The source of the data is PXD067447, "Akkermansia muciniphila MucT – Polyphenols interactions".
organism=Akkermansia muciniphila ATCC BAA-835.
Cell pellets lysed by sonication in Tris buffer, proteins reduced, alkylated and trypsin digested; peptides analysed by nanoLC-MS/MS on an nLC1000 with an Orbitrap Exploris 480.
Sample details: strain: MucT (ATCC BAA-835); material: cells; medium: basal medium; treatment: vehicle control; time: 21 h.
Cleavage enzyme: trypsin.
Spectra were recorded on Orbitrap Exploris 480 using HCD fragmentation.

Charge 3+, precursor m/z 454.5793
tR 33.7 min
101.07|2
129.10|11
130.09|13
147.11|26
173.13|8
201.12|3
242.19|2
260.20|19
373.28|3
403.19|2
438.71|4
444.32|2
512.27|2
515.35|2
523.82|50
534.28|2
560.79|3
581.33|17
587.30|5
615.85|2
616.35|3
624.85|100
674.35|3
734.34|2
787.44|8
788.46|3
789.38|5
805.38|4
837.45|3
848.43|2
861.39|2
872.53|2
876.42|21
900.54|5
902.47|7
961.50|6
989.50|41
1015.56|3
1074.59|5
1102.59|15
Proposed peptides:
1. GALPWHLPDDLK (secure, 99%)
Modified residues: none; Molecular formula: C64H96N16O17; Mass error: +1.6 ppm; Share of listed intensity explained: 21%; Species: Akkermansia muciniphila; Residues whose order the peaks leave open: G1-L3, H6-L7, P8-D10
Explained peaks:
101.07|2 = a2
129.10|11 = y1-H2O
130.09|13 = y1-NH3
147.11|26 = y1
173.13|8 = unassigned
201.12|3 = unassigned
242.19|2 = y2-H2O
260.20|19 = y2
373.28|3 = unassigned
403.19|2 = unassigned
438.71|4 = unassigned
444.32|2 = unassigned
512.27|2 = y8^2
515.35|2 = unassigned
523.82|50 = unassigned
534.28|2 = unassigned
560.79|3 = y9^2
581.33|17 = unassigned
587.30|5 = y5
615.85|2 = unassigned
616.35|3 = unassigned
624.85|100 = unassigned
674.35|3 = unassigned
734.34|2 = unassigned
787.44|8 = unassigned
788.46|3 = unassigned
789.38|5 = unassigned
805.38|4 = unassigned
837.45|3 = y7
848.43|2 = unassigned
861.39|2 = unassigned
872.53|2 = unassigned
876.42|21 = unassigned
900.54|5 = unassigned
902.47|7 = unassigned
961.50|6 = unassigned
989.50|41 = unassigned
1015.56|3 = unassigned
1074.59|5 = unassigned
1102.59|15 = unassigned
Probable co-eluting peptide: ISDFREVAALIK, charge 3, m/z 454.60; its peaks: b2 201.12, y3 373.28, y4 444.32, b9 989.50, b10 1102.59